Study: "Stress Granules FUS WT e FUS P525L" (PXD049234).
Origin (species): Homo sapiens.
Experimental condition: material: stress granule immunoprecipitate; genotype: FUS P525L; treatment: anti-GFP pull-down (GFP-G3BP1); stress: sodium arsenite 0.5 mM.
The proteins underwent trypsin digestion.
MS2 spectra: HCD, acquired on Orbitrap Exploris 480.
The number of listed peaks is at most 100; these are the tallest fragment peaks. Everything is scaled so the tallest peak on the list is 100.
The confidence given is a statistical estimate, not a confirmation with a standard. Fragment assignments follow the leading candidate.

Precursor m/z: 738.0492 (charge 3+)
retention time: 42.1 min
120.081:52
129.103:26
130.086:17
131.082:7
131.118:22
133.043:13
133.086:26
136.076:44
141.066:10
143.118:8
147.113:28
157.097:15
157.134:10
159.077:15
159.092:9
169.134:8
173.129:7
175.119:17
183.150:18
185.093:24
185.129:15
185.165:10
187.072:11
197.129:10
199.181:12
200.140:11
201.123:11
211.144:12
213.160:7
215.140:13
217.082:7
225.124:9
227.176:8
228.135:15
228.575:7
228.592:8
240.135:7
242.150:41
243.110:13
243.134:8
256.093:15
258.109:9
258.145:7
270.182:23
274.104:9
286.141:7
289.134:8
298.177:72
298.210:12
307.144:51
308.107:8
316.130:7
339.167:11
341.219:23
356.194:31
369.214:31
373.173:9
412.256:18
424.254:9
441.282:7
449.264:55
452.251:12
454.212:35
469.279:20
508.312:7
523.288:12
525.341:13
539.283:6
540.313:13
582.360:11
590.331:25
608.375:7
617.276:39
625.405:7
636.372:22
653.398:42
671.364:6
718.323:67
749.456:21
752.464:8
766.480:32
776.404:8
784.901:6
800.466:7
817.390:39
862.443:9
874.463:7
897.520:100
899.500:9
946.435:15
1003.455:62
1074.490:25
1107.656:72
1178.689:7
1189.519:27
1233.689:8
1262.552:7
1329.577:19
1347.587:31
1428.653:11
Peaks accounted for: 147.11 y1 +K | 307.14 y2 +C[Carbamidomethyl] | 454.21 y3 +F | 617.28 y4 +Y | 718.32 y5 +T | 817.39 y6 +V | 946.44 y7 +E | 1003.46 y8 +G | 1074.49 y9 +A | 1189.52 y10 +D | 1347.59 y12 +GT | 242.15 b2 +IQ | 356.19 b3 +N | 469.28 b4 +L | 582.36 b5 +L | 653.40 b6 +A | 766.48 b7 +L | 129.10 y1-H2O | 130.09 y1-NH3 | 289.13 y2-H2O | 1329.58 y12-H2O | 1428.65 y13-H2O | 225.12 b2-NH3 | 339.17 b3-NH3 | 452.25 b4-NH3 | 636.37 b6-NH3 | 749.46 b7-NH3 | 441.28 a4 | 625.41 a6 | 131.08 int(GT-CO) | 141.07 int(GT-H2O) | 157.10 int(VG) | 157.13 int(LA-CO) | 159.08 int(GT) | 173.13 int(VT-CO) | 185.13 int(LA) | 185.17 int(LV-CO) | 187.07 int(DA) | 199.18 int(LL-CO) | 200.14 int(NL-CO) | 201.12 int(VT) | 213.16 int(LV) | 217.08 int(TD) | 227.18 int(LL) | 228.14 int(NL) | 240.14 int(VGT-H2O) | 243.11 int(QN) | 256.09 int(GTD-H2O) | 258.11 int(AGE) | 258.15 int(VGT) | 270.18 int(LVG) | 274.10 int(GTD) | 286.14 int(GEV) | 308.11 int(FC[Carbamidomethyl]) | 341.22 int(NLL) | 373.17 int(VGTD) | 412.26 int(NLLA) | 120.08 imm. F | 133.04 imm. C(cam) | 136.08 imm. Y
Plausible peptides:
1. IQNLLALVGTDAGEVTYFC[Carbamidomethyl]K (prob. 99%)
Mods: carbamidomethylation on C19
Calculated mass: 2211.1246 Da
Error: +0.5 ppm
Intensity explained: 63%
Cleavages seen: 17 of 19
From protein: Coiled-coil domain-containing protein 77 (CCDC77, Q9BR77)
Residues: 146-165